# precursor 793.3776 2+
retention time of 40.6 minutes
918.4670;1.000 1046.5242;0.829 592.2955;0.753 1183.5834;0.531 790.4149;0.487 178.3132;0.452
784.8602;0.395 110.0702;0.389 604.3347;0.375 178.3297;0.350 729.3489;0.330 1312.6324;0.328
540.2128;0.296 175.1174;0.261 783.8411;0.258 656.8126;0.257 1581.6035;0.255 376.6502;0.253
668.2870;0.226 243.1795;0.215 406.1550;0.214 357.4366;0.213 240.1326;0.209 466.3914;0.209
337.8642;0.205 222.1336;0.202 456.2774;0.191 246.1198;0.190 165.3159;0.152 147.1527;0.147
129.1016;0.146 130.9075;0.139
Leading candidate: SWEHQQWASTVAR - 99%
Formula: C70H100N22O21 | Theoretical neutral mass: 1584.7433 Da | Share of listed intensity explained: 58% | Cleavages seen: 7 of 12
Fragment matches:
918.4670;1.000 [y8] 1046.5242;0.829 [y9] 592.2955;0.753 [y10++] 1183.5834;0.531 [y10] 790.4149;0.487 [y7] 178.3132;0.452 [unassigned]
784.8602;0.395 [precursor-NH3++] 110.0702;0.389 [H immonium] 604.3347;0.375 [y6] 178.3297;0.350 [unassigned] 729.3489;0.330 [unassigned] 1312.6324;0.328 [y11]
540.2128;0.296 [b4] 175.1174;0.261 [y1] 783.8411;0.258 [unassigned] 656.8126;0.257 [y11++] 1581.6035;0.255 [unassigned] 376.6502;0.253 [unassigned]
668.2870;0.226 [unassigned] 243.1795;0.215 [unassigned] 406.1550;0.214 [unassigned] 357.4366;0.213 [unassigned] 240.1326;0.209 [unassigned] 466.3914;0.209 [unassigned]
337.8642;0.205 [unassigned] 222.1336;0.202 [unassigned] 456.2774;0.191 [unassigned] 246.1198;0.190 [a2] 165.3159;0.152 [unassigned] 147.1527;0.147 [unassigned]
129.1016;0.146 [unassigned] 130.9075;0.139 [unassigned]

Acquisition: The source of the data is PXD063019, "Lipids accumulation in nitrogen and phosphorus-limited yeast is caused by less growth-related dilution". The study covers Yarrowia lipolytica and Rhodotorula toruloides. The sample: strain: IFO0880; material: cells; method: label-free data-dependent acquisition, Orbitrap Fusion Lumos. Proteins were proteolysed with trypsin. Fragmentation: HCD.